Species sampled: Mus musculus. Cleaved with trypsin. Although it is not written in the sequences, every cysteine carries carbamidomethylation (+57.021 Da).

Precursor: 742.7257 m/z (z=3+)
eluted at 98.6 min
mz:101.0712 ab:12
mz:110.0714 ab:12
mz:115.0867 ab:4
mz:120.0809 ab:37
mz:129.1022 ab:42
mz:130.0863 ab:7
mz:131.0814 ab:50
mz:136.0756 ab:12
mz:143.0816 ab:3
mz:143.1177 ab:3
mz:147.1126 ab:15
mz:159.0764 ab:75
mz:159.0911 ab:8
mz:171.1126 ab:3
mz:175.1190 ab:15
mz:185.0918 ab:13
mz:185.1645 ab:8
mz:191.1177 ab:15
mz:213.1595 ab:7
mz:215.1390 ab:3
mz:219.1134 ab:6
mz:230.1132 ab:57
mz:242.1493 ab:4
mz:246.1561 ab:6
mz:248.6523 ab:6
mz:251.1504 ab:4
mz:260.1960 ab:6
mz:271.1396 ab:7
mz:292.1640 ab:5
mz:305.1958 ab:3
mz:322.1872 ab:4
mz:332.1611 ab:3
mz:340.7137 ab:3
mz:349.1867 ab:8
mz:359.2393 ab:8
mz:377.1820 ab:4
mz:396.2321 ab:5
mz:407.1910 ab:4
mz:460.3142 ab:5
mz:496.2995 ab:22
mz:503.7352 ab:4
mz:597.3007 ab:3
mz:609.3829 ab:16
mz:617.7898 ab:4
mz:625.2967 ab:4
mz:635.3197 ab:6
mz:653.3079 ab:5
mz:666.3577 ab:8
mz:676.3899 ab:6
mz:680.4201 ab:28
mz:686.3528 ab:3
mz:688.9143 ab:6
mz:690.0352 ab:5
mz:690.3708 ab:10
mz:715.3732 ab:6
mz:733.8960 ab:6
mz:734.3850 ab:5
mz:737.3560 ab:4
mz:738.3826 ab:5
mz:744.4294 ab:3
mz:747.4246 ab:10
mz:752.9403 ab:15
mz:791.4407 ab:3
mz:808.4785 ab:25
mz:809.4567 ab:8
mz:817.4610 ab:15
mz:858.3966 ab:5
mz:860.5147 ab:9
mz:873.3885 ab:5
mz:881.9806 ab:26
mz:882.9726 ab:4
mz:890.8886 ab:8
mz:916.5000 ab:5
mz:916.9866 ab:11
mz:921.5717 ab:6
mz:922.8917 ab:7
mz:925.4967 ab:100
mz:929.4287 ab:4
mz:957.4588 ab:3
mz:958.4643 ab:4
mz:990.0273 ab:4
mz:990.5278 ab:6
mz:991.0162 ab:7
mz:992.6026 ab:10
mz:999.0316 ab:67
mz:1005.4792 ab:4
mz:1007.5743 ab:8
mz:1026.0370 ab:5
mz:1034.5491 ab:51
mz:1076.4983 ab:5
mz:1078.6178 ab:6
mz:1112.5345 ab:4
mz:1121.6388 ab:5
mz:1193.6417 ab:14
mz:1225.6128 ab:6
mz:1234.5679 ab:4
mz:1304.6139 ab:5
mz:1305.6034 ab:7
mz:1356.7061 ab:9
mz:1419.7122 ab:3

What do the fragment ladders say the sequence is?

With m/z 742.7257 and charge 3+, the precursor has a neutral mass of 2225.155 Da.

y series, C-terminal end first, starting from the mass of water plus a proton (19.018):
y1 175.1190: +156.1012 = R
y2 246.1561: +71.0371 = A
y3 359.2393: +113.0832 = L/I
y4 496.2995: +137.0602 = H
y5 609.3829: +113.0834 = L/I
y6 680.4201: +71.0372 = A
y7 808.4785: +128.0584 = Q
y9 992.6026: +184.1241 = tentatively A + L/I, order unknown
y10 1121.6388: +129.0362 = E
Gap from the last y ion to MH+: 1104.52 = a gap of unknown composition

Here is the b series, read from the N-terminus and starting from a proton (1.007):
b2 159.0764: +158.0691 = tentatively A + S, or G + T, order unknown
b3 230.1132: +71.0368 = A
b4 377.1820: +147.0688 = F
b 1234.5679: +857.3859 = a gap of unknown composition
b 1305.6034: +71.0355 = A

Across the two ladders, b 377.1820 to the complement of y 1121.6388: 728.35 = a gap of unknown composition
Across the two ladders, b 1305.6034 to the complement of y 808.4785: 113.09 = L/I

These steps get as far as [158.0691]AF[728.35]EALQALHLAR, leaving the gaps open. I and L are not distinguished.

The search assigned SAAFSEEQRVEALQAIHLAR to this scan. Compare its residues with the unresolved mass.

Gap 158.0691 -> SA (158.069)
Gap 728.35 -> SEEQRV (728.345)
Whole peptide: calculated 2225.155 Da, measured 2225.155.

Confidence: very strong
Identified fragments: 101.0712 immonium Q | 110.0714 immonium H | 115.0867 internal-AA-CO | 120.0809 immonium F | 131.0814 a2 | 143.0816 internal-AA | 159.0764 b2 | 175.1190 y1 | 191.1177 internal-AF-CO | 219.1134 internal-AF | 230.1132 b3 | 242.1493 internal-LQ | 246.1561 y2 | 248.6523 y4++ | 251.1504 internal-IH | 305.1958 y5++ | 322.1872 internal-AIH | 340.7137 y6++ | 349.1867 a4 | 359.2393 y3 | 377.1820 b4 | 396.2321 y7-NH3++ | 496.2995 y4 | 503.7352 b9++ | 609.3829 y5 | 617.7898 b11++ | 653.3079 b12++ | 666.3577 y17+++ | 680.4201 y6 | 688.9143 y12++ | 690.0352 y18+++ | 690.3708 y18+++ 13C | 744.4294 y13-NH3++ | 752.9403 y13++ | 808.4785 y7 | 817.4610 y14++ | 881.9806 y15++ | 916.5000 y16-H2O++ | 916.9866 y16-NH3++ | 925.4967 y16++ | 990.0273 y17-H2O++ | 990.5278 y17-NH3++ | 991.0162 b18++ | 992.6026 y9 | 999.0316 y17++ | 1026.0370 y18-NH3++ | 1034.5491 y18++ | 1121.6388 y10 | 1234.5679 b11 | 1305.6034 b12
Likely co-fragmented peptide: KYDAFLASESLIK [z=2] - 147.1126 y1 | 260.1960 y2 | 292.1640 b2 | 407.1910 b3 | 460.3142 y4 | 625.2967 b5 | 676.3899 y6 | 738.3826 b6 | 747.4246 y7 | 860.5147 y8 | 1007.5743 y9 | 1078.6178 y10 | 1193.6417 y11 | 1225.6128 b11 | 1356.7061 y12